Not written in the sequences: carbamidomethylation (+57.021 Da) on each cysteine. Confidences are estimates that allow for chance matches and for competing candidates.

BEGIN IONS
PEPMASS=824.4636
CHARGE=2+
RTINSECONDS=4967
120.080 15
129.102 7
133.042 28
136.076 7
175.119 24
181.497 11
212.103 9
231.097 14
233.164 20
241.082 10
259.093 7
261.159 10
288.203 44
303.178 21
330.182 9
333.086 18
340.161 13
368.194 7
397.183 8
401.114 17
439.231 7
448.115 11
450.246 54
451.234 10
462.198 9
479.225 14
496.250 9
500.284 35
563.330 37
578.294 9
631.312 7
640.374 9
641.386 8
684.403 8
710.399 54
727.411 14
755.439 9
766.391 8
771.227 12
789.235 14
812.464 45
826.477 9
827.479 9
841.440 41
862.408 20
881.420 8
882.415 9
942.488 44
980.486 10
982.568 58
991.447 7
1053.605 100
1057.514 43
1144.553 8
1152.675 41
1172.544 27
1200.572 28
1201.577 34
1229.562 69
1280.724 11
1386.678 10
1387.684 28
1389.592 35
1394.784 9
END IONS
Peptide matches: {"VGPNQVAGLGAAIPDLR": "very strong"}
Molecular formula: C72H122N22O22
Calculated monoisotopic mass: 1646.9104 Da
Precursor error: +1.4 ppm
Explained intensity: 34%
Bond coverage: 11 of 16
From protein: Uncharacterized protein (TGME49_220510, S8GH04)
Stretches of unproven order: V1-P3, G8-L9, A12-I13, P14-D15
Peak assignments: 129.102 -> a2, 175.119 -> y1, 288.203 -> y2, 340.161 -> PNQ internal, 368.194 -> b4, 397.183 -> GPNQ internal, 439.231 -> PNQV internal, 479.225 -> b5-NH3, 496.250 -> b5, 500.284 -> y4, 578.294 -> b6-NH3, 684.403 -> y6, 755.439 -> y7, 812.464 -> y8, 982.568 -> y10, 1053.605 -> y11, 1152.675 -> y12, 1280.724 -> y13, 1394.784 -> y14
Probable second peptide in the scan: EECGDDTMFIFGAR (2+), giving 259.093 -> b2, 303.178 -> y3, 450.246 -> y4, 563.330 -> y5, 710.399 -> y6, 841.440 -> y7, 942.488 -> y8, 1057.514 -> y9, 1172.544 -> y10, 1229.562 -> y11, 1389.592 -> y12

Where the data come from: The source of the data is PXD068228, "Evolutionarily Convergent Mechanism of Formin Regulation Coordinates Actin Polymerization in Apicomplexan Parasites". The sample derives from Toxoplasma gondii ME49. Digestion protease: trypsin. These spectra were measured on Orbitrap Eclipse.